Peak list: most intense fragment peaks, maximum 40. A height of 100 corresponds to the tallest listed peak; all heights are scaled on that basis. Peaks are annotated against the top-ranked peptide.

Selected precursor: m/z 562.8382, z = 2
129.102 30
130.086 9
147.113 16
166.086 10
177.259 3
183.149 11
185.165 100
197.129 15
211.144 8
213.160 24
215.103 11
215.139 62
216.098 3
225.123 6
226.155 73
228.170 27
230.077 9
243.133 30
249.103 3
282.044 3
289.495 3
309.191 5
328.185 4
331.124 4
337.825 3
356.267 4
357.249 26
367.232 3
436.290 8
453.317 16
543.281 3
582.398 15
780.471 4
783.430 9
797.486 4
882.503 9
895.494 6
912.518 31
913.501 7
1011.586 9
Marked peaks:
a2 185.165
y8 912.518
y1-H2O 129.102
y3 357.249
b2 213.160
y1 147.113
y5 582.398
y1-NH3 130.086
y9 1011.586
int(PKPL) 436.290
y8-NH3 895.494
y7 797.486
int(DNT) 331.124
y7-NH3 780.471
b3 328.185
b5 543.281
Match: LVDNTPKPLK
Chance of being right: 0.99
Also possible: nothing close
PTMs: none
Calculated mass: 1123.6601 Da
Share of listed intensity explained: 46%
Bonds covered: 6 of 9
Source protein: Large ribosomal subunit protein bL12 (rplL, P02394)
Location: 89-98
Species: Bacillus subtilis
Observed mass: 1123.662 Da
Cleavage: one end was not made by the enzyme
Stretches of unproven order: N4-T5, P6-K7, P8-L9

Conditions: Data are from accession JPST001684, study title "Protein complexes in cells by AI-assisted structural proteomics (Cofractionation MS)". Sample: Bacillus subtilis subsp. subtilis str. 168. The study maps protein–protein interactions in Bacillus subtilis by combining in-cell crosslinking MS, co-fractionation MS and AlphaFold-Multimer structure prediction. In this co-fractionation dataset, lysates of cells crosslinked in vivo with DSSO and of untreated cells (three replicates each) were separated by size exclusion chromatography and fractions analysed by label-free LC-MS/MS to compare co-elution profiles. Recorded for this sample: strain: 168. Protease used: trypsin. Instrument | Q Exactive.